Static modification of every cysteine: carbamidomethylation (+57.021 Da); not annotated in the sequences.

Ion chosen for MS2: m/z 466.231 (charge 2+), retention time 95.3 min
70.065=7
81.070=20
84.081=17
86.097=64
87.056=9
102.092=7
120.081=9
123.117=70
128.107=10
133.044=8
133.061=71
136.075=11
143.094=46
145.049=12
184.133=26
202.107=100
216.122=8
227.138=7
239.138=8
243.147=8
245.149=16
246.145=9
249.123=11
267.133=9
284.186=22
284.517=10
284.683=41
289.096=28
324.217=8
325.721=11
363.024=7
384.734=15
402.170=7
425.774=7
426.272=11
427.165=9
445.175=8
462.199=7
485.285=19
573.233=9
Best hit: [+42.0106]-EICQLLN
Confidence: strong, 85%
Other contenders: none of these [very weak, 15%]
Molecular formula: C39H66N10O14S
Monoisotopic mass: 930.4481 Da
Matched intensity: 25%
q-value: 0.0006
Neutral mass: 930.447 Da
Order not shown by the fragments: E1-C3
Annotation: 133.061 -> y1, 86.097 -> imm L/I, 87.056 -> imm N, 427.165 -> b3-H2O, 246.145 -> y2, 267.133 -> b2-H2O, 573.233 -> b4, 445.175 -> b3, 133.044 -> imm C(cam)

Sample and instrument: Derived from Mus musculus. The sample: strain: C57BL/6; material: jejunum enterocytes. Proteins were digested with trypsin. Fragmentation was carried out by HCD.